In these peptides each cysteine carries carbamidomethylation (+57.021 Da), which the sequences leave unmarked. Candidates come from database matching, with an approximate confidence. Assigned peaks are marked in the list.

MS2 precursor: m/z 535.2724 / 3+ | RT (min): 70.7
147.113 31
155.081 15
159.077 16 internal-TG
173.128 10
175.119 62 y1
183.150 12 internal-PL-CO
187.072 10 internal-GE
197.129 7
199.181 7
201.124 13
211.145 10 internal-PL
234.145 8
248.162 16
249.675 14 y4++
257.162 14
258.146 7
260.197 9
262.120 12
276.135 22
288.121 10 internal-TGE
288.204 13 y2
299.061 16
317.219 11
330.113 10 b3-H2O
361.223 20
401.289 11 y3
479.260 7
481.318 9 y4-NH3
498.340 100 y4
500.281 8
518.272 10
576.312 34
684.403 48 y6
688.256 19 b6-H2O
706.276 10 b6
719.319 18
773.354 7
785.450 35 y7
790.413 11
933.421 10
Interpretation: EAM[+15.9949]KDDITGEPLIR (prob. 0.99)
Modified residues: oxidation on M3
Formula: C67H114N18O25S
Precursor error: +1.9 ppm
Cleavages seen: 7 of 13
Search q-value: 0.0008
From protein: Adenylate kinase 2, mitochondrial (Ak2, P29410)
Neutral mass: 1602.795 Da
Order not shown by the fragments: E1-D6, G9-E10

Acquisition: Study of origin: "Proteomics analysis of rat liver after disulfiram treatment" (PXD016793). organism=Rattus norvegicus. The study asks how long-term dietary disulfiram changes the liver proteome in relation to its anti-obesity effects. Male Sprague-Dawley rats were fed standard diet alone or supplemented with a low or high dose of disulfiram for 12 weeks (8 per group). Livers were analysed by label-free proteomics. Recorded for this sample: strain: Sprague-Dawley; material: liver; treatment: none (standard diet alone); dose: 0 mg/kg body weight; medium: standard diet; time: 12 weeks. Digestion of the proteins employed trypsin. Fragment spectra were generated by HCD and measured on Q Exactive.